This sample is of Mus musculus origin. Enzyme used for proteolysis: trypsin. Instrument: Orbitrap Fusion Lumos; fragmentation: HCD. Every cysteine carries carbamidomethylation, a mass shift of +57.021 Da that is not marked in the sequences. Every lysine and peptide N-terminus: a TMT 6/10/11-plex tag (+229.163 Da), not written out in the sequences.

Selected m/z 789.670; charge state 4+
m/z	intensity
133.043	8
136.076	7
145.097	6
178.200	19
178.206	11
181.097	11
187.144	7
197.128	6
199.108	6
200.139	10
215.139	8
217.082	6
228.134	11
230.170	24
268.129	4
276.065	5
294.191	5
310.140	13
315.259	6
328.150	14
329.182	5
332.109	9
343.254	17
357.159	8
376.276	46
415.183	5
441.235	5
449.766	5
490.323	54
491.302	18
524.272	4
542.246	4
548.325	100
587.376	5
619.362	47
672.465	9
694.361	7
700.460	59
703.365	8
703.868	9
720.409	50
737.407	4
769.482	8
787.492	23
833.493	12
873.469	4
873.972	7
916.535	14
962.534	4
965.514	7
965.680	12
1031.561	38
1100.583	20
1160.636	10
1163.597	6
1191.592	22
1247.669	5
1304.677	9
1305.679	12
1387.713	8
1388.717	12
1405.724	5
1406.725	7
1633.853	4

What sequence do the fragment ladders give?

The precursor's neutral mass is 3154.651 Da, given m/z 789.670 and charge 4+.

y fragments, read from the C-terminus, starting with one water and one proton (19.018):
y1 376.276: +357.258 = K(+229.16)
y2 491.302: +115.026 = D
y3 548.325: +57.023 = G
y4 619.362: +71.037 = A
y5 720.409: +101.047 = T
y6 833.493: +113.084 = L/I
y7 962.534: +129.041 = E
y9 1160.636: +198.102 = a gap (could be P + T, in either order)
y10 1247.669: +87.033 = S
Final y -> MH+: 1907.99 = an unassigned stretch

Reading the b ions from the N-terminus, with a proton (1.007) as the start:
b1 343.254: +342.247 = L/I with the terminal +229.16
b2 490.323: +147.069 = F
b3 587.376: +97.053 = P
b4 700.460: +113.084 = L/I
b5 787.492: +87.032 = S
b6 916.535: +129.043 = E
b7 1031.561: +115.026 = D
b8 1191.592: +160.031 = C(+57.02)
b9 1304.677: +113.085 = L/I
b10 1405.724: +101.047 = T

Between the cleavages of b 1405.724 and y 1247.669, by the precursor mass: 503.27 = an unassigned stretch

So far the sequence reads LFPLSEDCLT<503.27>S<198.102>ELTAGDK, with masses in place of the unread parts. Each L may be isoleucine.

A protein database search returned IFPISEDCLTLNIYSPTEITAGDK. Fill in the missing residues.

503.27: LNIY, 503.274 by calculation
198.102: PT, 198.100 by calculation
Whole peptide: calculated 3154.651 Da, measured 3154.651.

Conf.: almost certain
Identified fragments: 376.276: y1 | 491.302: y2 | 548.325: y3 | 619.362: y4 | 720.409: y5 | 833.493: y6 | 962.534: y7 | 1160.636: y9 | 1247.669: y10 | 343.254: b1 | 490.323: b2 | 587.376: b3 | 700.460: b4 | 787.492: b5 | 916.535: b6 | 1031.561: b7 | 1191.592: b8 | 1304.677: b9 | 1405.724: b10 | 769.482: b5-H2O | 1387.713: b10-H2O | 315.259: a1 | 672.465: a4 | 1163.597: a8 | 181.097: internal-PT-H2O | 187.144: internal-LT-CO | 197.128: internal-LT-H2O | 199.108: internal-PT | 200.139: internal-LN-CO | 215.139: internal-LT | 217.082: internal-SE | 228.134: internal-LN | 276.065: internal-DC | 310.140: internal-PTE-H2O | 328.150: internal-PTE | 329.182: internal-TLN | 332.109: internal-SED | 415.183: internal-SPTE | 441.235: internal-PTEI | 542.246: internal-PISED | 133.043: immonium C(cam) | 136.076: immonium Y | 230.170: cleaved tag | 1305.679: b9 iso1 | 1388.717: b10-H2O iso1 | 1406.725: b10 iso1